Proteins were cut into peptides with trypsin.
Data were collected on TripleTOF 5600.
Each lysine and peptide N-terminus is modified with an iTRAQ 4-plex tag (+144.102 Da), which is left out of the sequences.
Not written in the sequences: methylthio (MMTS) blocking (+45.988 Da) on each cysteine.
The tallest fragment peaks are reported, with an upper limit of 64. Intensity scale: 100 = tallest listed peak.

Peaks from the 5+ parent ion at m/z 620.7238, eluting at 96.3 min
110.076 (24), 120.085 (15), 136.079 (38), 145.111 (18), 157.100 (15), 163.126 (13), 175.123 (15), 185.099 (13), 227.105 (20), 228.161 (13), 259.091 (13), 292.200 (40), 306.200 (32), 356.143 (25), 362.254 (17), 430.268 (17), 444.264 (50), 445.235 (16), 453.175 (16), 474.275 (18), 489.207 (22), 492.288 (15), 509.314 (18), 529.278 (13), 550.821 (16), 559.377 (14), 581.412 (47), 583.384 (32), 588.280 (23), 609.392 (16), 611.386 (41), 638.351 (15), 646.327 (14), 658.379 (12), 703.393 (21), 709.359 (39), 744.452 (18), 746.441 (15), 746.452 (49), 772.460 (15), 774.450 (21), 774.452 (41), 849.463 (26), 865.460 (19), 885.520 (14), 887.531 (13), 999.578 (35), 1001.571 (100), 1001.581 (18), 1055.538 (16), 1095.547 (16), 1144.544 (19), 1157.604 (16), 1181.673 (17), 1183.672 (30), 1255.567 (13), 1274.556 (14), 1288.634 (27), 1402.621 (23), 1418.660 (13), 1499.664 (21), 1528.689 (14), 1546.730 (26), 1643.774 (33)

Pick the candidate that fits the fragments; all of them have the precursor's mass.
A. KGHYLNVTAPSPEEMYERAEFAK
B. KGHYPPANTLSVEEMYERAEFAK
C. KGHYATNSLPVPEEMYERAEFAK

KGHYLNVTAPSPEEMYERAEFAK, labeled A.

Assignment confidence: 0.99
Annotation:
imm(Y) 136.079
b3(2+) 306.200
internal PEE 356.143
y2 362.254
b5(2+) 444.264
y3-17 492.288
y3 509.314
b7(2+) 550.821
a3 583.384
b3 611.386
y4 638.351
y10(2+) 709.359
a4 746.452
b4 774.450
b5 887.531
b6 1001.581
y8 1157.604
b8-18 1183.672
y9 1288.634
y11 1546.730
y12 1643.774